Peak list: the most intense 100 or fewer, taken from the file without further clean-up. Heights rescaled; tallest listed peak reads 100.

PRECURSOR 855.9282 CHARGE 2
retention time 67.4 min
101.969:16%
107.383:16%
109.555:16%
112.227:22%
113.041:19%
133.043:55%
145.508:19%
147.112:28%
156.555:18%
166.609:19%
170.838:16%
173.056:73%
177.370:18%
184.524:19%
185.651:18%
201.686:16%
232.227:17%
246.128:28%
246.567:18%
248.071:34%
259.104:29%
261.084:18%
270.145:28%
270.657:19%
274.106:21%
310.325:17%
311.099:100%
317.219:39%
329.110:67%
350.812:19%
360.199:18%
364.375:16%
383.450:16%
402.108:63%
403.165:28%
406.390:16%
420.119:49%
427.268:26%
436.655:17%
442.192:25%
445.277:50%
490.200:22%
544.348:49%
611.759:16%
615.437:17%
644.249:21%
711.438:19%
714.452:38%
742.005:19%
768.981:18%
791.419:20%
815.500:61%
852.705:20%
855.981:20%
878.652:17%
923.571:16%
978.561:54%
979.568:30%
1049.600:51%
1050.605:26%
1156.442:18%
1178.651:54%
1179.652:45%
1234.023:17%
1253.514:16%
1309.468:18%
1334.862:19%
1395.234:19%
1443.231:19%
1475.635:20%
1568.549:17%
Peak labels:
147.112	y1 +K
317.219	y3 +GL
445.277	y4 +Q
544.348	y5 +V
714.452	y7 +GI
815.500	y8 +T
978.561	y9 +Y
1049.600	y10 +A
1178.651	y11 +E
173.056	b1 +(+43.01)-E
420.119	b3 +SC(+57.02)
427.268	y4-H2O
402.108	b3-H2O
403.165	internal-C(+57.02)LE
490.200	internal-SC(+57.02)LE
133.043	Imm-C(cam)
979.568	y9 iso1
1050.605	y10 iso1
1179.652	y11 iso1
Peptide candidates:
- (+43.01)-ESC(+57.02)LEAYTGIVQGLK - very strong
Modified residues: carbamylation on the N-terminus and carbamidomethylation on C3; Calculated monoisotopic mass: 1709.8294 Da; Error: +7.2 ppm; Bond coverage: 11 of 14; Protein: Importin subunit beta-1 (KPNB1, Q14974); Location: 763-777; Protein's organism: Homo sapiens; Neutral mass: 1709.842 Da; Order taken from the database: S2-C3, G9-I10, G13-L14

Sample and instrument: Sample from Homo sapiens. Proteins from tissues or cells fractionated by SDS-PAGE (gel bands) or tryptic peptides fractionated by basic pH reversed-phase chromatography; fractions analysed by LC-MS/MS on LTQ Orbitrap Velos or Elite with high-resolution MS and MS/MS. The sample: clinical group: histologically normal; time: adult; material: lung; extract: basic reversed-phase peptide fractionation; method: basic reversed-phase fractionation, LTQ Orbitrap Velos; fraction: 19. Peptides were produced with trypsin as the protease. Ion dissociation was performed by HCD.